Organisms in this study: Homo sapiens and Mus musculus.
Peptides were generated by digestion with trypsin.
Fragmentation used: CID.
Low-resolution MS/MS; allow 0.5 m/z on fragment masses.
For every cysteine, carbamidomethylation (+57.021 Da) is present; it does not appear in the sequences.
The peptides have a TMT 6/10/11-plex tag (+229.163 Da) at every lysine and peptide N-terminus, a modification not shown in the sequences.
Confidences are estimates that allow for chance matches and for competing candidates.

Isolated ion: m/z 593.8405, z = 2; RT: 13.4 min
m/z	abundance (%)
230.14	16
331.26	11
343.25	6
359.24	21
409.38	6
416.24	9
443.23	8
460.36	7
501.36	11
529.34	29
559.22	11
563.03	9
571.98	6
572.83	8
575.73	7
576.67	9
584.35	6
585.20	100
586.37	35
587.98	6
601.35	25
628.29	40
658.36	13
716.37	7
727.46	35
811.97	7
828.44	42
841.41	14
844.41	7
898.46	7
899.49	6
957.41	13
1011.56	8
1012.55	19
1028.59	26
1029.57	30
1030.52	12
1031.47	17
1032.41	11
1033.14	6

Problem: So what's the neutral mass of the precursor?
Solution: Take the m/z, subtract 1.00728, multiply what remains by 2, and you get 1185.666 Da.

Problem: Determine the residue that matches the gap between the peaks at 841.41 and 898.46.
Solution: Peak-to-peak difference 57.05; matches glycine (G), residue mass 57.02.

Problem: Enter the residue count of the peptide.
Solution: The peptide has 9 residues.

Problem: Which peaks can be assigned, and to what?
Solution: a1 = 331.26 | b1 = 359.24 | b2 = 416.24 | y4-NH3 = 443.23 | y4 = 460.36 | a3 = 501.36 | b3 = 529.34 | y5 = 559.22 | p-H2O^2 = 585.20 | b4 = 628.29 | y6 = 658.36 | b5 = 727.46 | y8 = 828.44 | b6 = 841.41 | b7 = 898.46 | b8 = 1012.55

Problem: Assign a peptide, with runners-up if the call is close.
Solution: EGIVVNGNR, very high

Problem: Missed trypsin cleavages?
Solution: It has none.